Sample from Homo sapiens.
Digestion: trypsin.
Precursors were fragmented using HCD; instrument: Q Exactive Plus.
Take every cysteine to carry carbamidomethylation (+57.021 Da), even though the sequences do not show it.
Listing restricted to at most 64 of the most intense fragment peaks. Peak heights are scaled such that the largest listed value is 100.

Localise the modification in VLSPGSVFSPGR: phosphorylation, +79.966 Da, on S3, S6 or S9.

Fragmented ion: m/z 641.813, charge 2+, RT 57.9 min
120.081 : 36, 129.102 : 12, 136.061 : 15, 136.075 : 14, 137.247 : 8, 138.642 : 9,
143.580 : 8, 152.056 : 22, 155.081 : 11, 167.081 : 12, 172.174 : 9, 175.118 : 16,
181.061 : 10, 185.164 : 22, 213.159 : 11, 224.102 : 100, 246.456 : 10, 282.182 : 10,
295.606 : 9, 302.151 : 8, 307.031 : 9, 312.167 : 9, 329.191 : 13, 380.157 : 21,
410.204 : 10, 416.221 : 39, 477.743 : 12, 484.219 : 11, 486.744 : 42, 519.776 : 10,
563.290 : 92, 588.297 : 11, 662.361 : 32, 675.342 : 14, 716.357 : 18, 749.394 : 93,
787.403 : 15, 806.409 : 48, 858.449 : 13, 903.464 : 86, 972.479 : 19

The answer is S3, corresponding to VLS[+79.9663]PGSVFSPGR. When tested against y7 at 749.394, y8 at 806.409 and y9 at 903.464, the placement at S3 holds and the placement at S6 does not. With the modification on S3 there is a fit to y5 at 563.290, y7 at 749.394 and y9 at 903.464; with it on S9 there is not.

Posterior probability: 99%
Labelled peaks: 120.081 (Imm-F) | 155.081 (PG internal) | 175.118 (y1) | 185.164 (a2) | 213.159 (b2) | 282.182 (b3-H3PO4) | 312.167 (y3-NH3) | 329.191 (y3) | 380.157 (b3) | 416.221 (y4) | 486.744 (y10-H3PO4++) | 563.290 (y5) | 662.361 (y6) | 749.394 (y7) | 806.409 (y8) | 903.464 (y9) | 972.479 (y10-H3PO4)